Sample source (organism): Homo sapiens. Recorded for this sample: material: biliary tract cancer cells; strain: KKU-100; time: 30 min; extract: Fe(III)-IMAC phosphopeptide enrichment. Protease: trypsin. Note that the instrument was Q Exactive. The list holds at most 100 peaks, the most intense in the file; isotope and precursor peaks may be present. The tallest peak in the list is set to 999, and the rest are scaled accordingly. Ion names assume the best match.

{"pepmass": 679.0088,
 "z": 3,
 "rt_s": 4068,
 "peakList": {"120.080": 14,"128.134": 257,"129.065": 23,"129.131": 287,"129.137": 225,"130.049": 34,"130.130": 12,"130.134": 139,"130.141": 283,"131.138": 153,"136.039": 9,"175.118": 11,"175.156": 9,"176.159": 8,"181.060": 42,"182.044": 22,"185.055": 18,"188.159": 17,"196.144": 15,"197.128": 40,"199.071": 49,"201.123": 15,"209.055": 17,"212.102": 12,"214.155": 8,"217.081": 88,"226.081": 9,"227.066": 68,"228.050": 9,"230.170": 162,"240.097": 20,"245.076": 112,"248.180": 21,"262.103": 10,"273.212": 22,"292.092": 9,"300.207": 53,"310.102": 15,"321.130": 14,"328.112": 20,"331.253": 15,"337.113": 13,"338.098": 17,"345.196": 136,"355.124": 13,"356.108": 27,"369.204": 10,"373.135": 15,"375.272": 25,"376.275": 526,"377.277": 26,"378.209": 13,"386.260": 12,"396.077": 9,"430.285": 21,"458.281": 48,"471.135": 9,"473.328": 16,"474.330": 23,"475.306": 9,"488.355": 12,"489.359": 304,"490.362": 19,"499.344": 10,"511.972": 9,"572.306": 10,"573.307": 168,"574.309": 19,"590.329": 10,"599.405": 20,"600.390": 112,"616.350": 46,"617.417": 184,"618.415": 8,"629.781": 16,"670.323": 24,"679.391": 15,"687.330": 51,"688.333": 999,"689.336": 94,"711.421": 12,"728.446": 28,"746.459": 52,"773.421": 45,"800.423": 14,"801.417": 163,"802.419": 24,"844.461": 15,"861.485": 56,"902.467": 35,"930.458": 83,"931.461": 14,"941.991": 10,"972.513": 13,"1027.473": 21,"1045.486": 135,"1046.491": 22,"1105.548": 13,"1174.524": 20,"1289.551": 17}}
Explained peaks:
128.134  reporter
129.131  reporter
129.137  reporter
130.130  reporter
130.134  reporter
130.141  reporter
131.138  reporter
217.081  ED-CO internal
227.066  ED-H2O internal
230.170  whole tag
245.076  ED internal
345.196  b1
355.124  N(deam)EQ-H2O internal
373.135  N(deam)EQ internal
376.275  y1
377.277  y1 isotope
430.285  a2
458.281  b2
489.359  y2
490.362  y2 isotope
573.307  b3
574.309  b3 isotope
599.405  y3-H2O
600.390  y3-NH3
617.417  y3
618.415  y3 isotope
670.323  b4-H2O
688.333  b4
689.336  b4 isotope
728.446  y4-H2O
746.459  y4
773.421  a5
801.417  b5
802.419  b5 isotope
844.461  y5-NH3
861.485  y5
902.467  a6
930.458  b6
931.461  b6 isotope
972.513  y6-H2O
1027.473  b7-H2O
1045.486  b7
1046.491  b7 isotope
1105.548  y7
1174.524  b8
1289.551  b9
Ranked matches:
* (tmt)-DLDDIEDEN(deam)EQLK(tmt) | high
Error: -0.0 ppm
Matched intensity: 84%
Backbone bonds with an ion: 12 of 12
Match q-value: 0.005
From protein: PRKC apoptosis WT1 regulator protein (PAWR, Q96IZ0)
Residues: 313-325
Organism: Homo sapiens
Order not fixed by the main ion series: none